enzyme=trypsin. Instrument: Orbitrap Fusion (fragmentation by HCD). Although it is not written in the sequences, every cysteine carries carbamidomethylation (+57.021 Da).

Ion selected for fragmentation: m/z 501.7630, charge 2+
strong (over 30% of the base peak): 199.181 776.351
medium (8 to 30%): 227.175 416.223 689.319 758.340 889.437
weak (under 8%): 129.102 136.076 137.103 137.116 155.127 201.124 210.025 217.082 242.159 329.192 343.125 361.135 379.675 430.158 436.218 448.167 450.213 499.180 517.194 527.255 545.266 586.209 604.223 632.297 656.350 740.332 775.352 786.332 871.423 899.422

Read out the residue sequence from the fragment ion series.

Taking the precursor at m/z 501.7630 with its charge of 2+, we get a neutral mass of 1001.511 Da.

y series (read from the C-terminus; start 19.018, water plus a proton):
y1 155.127: +136.109 = K(+8.01)
y2 242.159: +87.032 = S
y3 329.192: +87.033 = S
y4 416.223: +87.031 = S
y5 545.266: +129.043 = E
y6 632.297: +87.031 = S
y7 689.319: +57.022 = G
y8 776.351: +87.032 = S
y9 889.437: +113.086 = L/I
What remains between the final y ion and the whole peptide (MH+)? 113.08 = L/I

The peptide that matches is LLSGSESSSK[+8.0142], with a calculated mass of 1001.512 Da. These steps cannot tell L from I.

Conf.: very strong
Assigned peaks: y8 (776.35) | a2 (199.18) | y9 (889.44) | y7 (689.32) | b2 (227.18) | y4 (416.22) | y8-H2O (758.34) | y3 (329.19) | y6 (632.30) | y9-H2O (871.42) | y5 (545.27) | y2 (242.16) | y1-H2O (137.12) | y8-H2O 2+ (379.68) | y9-H2O 2+ (436.22) | internal-LS (201.12) | internal-SGSE (361.14) | y1 (155.13) | internal-SE (217.08) | y5-H2O (527.26)